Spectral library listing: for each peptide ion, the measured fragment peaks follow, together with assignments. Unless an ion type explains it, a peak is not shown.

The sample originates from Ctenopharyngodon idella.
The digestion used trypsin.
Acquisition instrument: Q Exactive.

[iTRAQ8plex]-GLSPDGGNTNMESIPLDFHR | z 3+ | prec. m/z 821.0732
104.053:100 (Imm-M)
110.071:175 (Imm-H)
175.118:579 (y1)
188.102:185 (int. NT-28)
216.097:100 (int. NT)
305.209:129 (tag ion)
362.230:142 (b1)
459.245:410 (y3)
475.314:374 (b2)
562.346:733 (b3)
574.272:125 (y4)
774.422:152 (b5)
784.414:999 (y6)
888.461:127 (b7)
1002.498:163 (b8)
1244.616:157 (y10)
P(correct): 99%

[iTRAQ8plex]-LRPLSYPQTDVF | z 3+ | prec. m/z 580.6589
136.075:555 (Imm-Y)
166.086:639 (y1)
436.286:279 (b5^2)
442.192:353 (int. PQTD)
508.809:186 (b6-18^2)
517.816:999 (b6^2)
566.341:92 (b7^2)
630.372:302 (b8^2)
738.410:360 (b10^2)
871.555:165 (b5)
1006.631:336 (a6)
1034.627:410 (b6)
P(correct): 99%

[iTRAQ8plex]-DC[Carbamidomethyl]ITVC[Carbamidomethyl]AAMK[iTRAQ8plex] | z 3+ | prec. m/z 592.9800
104.053:112 (Imm-M)
133.043:670 (Imm-C(cam))
204.080:259 (int. C[Carbamidomethyl]A-28)
232.074:112 (int. C[Carbamidomethyl]A)
303.112:330 (int. C[Carbamidomethyl]AA)
305.212:275 (tag ion)
420.240:804 (b1)
451.318:999 (y1)
580.269:840 (b2)
582.358:607 (y2)
653.394:326 (y3)
665.360:128 (a3)
693.353:599 (b3)
724.428:297 (y4)
776.391:760 (b4-18)
794.406:451 (b4)
875.457:114 (b5-18)
884.455:123 (y5)
893.463:294 (b5)
P(correct): 99%